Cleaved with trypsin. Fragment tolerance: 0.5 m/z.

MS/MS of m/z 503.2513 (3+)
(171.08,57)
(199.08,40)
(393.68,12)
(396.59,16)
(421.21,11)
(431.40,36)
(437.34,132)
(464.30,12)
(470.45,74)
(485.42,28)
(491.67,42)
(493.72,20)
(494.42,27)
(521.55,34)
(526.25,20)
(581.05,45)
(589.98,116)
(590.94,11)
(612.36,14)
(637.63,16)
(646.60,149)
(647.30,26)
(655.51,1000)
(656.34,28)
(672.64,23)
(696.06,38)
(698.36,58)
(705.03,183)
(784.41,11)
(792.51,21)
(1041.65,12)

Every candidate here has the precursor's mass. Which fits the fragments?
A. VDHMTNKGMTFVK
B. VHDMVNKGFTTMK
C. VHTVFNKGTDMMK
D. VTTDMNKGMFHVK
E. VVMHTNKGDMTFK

Answer: E (VVMHTNKGDMTFK). The b and y ions that match come to 5 for A, 2 for B, 3 for C, 1 for D and 10 for E.

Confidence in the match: firm
Fragment annotation:
  655.51 y11++
  705.03 y12++
  646.60 y11-H2O++ or y11-NH3++
  437.34 y11+++
  589.98 y10++
  698.36 y6
  171.08 a2
  491.67 b9++
  199.08 b2
  696.06 y12-H2O++
  521.55 y9++
  792.51 b7-H2O
  526.25 y4